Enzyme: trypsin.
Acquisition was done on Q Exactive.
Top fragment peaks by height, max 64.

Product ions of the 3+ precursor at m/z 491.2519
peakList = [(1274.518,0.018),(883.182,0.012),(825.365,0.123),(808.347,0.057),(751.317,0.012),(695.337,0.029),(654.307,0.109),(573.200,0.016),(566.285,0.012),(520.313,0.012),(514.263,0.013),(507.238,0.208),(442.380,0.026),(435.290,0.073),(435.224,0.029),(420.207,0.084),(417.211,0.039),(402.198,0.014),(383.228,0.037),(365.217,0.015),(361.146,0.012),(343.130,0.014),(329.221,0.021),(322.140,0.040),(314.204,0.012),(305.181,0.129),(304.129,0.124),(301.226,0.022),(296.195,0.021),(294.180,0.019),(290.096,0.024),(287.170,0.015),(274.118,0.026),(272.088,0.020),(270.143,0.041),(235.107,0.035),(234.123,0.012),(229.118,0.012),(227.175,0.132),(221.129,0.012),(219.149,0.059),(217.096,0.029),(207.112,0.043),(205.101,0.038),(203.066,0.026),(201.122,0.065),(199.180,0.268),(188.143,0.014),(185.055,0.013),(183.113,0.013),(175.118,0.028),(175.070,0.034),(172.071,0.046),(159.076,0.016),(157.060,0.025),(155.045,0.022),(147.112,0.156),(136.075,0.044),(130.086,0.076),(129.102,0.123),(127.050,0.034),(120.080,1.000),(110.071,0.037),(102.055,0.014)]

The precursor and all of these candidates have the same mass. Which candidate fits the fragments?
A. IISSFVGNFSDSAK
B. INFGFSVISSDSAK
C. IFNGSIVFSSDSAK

Answer A: IISSFVGNFSDSAK. b and y ions matched in the spectrum: 8 for A, 4 for B and 4 for C.

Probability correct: 99%
Assigned peaks: y1 147.11, y3 305.18, y4 420.21, y5 507.24, y6 654.31, y8 825.37, b2 227.18, b3 314.20, y1-H2O 129.10, y1-NH3 130.09, y2-NH3 201.12, y3-H2O 287.17, y4-H2O 402.20, y7-NH3 751.32, y8-NH3 808.35, b3-H2O 296.20, b4-H2O 383.23, a2 199.18, internal-SS-H2O 157.06, internal-SA 159.08, internal-GN 172.07, internal-SS 175.07, internal-SD-H2O 185.06, internal-SD 203.07, internal-SF-CO 207.11, internal-SF-H2O 217.10, internal-SF 235.11, internal-SDS-H2O 272.09, internal-SDS 290.10, internal-SSF-H2O 304.13, internal-SSF 322.14, internal-ISSF 435.22, imm(F) 120.08